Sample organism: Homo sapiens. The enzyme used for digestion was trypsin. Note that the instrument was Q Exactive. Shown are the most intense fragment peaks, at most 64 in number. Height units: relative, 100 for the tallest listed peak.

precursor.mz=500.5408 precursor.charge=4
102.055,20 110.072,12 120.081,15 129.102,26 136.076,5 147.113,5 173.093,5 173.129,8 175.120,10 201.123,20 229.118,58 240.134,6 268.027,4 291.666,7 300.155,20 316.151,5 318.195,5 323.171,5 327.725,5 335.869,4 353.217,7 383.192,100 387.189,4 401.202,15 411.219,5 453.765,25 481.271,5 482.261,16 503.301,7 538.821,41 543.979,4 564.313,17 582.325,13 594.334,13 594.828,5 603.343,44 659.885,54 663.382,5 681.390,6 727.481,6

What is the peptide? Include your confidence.
[-17.0265]-QKLQTVLEAVHDLLRPR
Match confidence: 0.99

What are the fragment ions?
y1 = 175.12 | y5++ = 327.73 | y7++ = 453.77 | y8++ = 503.30 | y8+++ = 335.87 | y9++ = 538.82 | y10++ = 603.34 | y11++ = 659.89 | b2 = 240.13 | b3 = 353.22 | b4 = 481.27 | b5 = 582.33 | b5++ = 291.67 | b6 = 681.39 | y10-H2O++ = 594.33 | y10-NH3++ = 594.83 | b5-H2O = 564.31 | b6-H2O = 663.38 | int. TV-CO = 173.13 | int. TV = 201.12 | int. DL = 229.12 | int. EAV = 300.16 | immonium E = 102.06 | immonium H = 110.07

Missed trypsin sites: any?
1; cleavage was missed after K2.

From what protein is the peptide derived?
Beta-parvin (PARVB, Q9HBI1), residues 147 to 163.

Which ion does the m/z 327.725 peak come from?
The ion y5++ gives the peak at m/z 327.725; it corresponds to the last 5 residues (LLRPR), charge 2+.